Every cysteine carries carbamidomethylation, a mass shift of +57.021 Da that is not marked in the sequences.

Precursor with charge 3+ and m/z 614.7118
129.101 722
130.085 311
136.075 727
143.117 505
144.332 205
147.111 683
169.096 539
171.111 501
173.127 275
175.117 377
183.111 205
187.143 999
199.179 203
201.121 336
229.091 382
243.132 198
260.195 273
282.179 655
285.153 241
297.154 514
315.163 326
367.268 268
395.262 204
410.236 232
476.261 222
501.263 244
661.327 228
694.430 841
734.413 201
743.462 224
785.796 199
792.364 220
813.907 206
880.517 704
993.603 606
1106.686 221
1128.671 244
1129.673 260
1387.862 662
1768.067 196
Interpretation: IGNGLPALILHEIQLLK
Confidence: 0.99
PTMs: none | Explained intensity: 62% | Bonds covered: 10 of 16 | Protein match: Bifunctional coenzyme A synthase (COASY, A0A671YIP6) | Protein positions: 293-309 | Protein's organism: Sparus aurata | Order not shown by the fragments: I1-G2, G4-L5, P6-L8, E12-Q14
Ions assigned: {"y_1-H2O": 129.101, "y_1-NH3": 130.085, "a_2": 143.117, "y_1": 147.111, "internal PA": 169.096, "b_2": 171.111, "y_3 2+": 187.143, "internal GNG": 229.091, "internal EI": 243.132, "y_2": 260.195, "internal LPA": 282.179, "b_3": 285.153, "internal LPAL": 395.262, "y_12 2+": 694.430, "y_6": 743.462, "y_7": 880.517, "y_8": 993.603, "y_9": 1106.686, "y_12": 1387.862}

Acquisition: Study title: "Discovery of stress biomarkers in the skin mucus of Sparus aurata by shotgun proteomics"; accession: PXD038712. Taxon: Sparus aurata. Recorded for this sample: material: skin mucus; treatment: repeated net-handling. Digestion: trypsin. Note that the instrument was Q Exactive.